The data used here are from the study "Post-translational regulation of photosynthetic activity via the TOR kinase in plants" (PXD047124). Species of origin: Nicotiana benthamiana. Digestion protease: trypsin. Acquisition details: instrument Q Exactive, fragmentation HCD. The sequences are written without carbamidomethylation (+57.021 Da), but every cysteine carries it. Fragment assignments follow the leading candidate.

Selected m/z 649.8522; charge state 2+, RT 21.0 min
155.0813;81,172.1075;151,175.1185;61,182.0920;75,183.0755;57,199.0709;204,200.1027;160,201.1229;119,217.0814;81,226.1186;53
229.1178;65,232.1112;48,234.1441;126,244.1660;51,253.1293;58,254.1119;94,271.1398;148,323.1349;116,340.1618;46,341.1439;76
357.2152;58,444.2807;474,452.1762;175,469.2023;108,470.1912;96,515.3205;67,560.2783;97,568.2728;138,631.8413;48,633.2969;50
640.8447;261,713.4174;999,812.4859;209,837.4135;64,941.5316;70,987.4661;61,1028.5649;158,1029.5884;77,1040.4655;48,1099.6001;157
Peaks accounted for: 172.1075: a2 | 182.0920: b2-18 | 183.0755: b2-17 | 199.0709: SE-18 internal | 200.1027: b2 | 201.1229: LS internal | 217.0814: SE internal | 229.1178: EV internal | 234.1441: y2 | 253.1293: b3-18 | 254.1119: b3-17 | 271.1398: b3 | 340.1618: b4-18 | 341.1439: b4-17 | 357.2152: y7^2+ | 444.2807: y4 | 469.2023: b5-18 | 470.1912: b5-17 | 515.3205: y5 | 568.2728: b6-18 | 640.8447: precursor-18^2+ | 713.4174: y7 | 812.4859: y8 | 837.4135: b9-18 | 941.5316: y9 | 1028.5649: y10 | 1099.6001: y11
Suggested sequence: QAASEVPTAPLSK (99%)
Modifications: none; Formula: C56H95N15O20; Monoisotopic mass: 1297.6878 Da; Error: +1.6 ppm; Share of listed intensity explained: 82%; Bond coverage: 8 of 12; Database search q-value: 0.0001; Residues whose order the peaks leave open: Q1-A2, P7-T8, P10-L11, S12-K13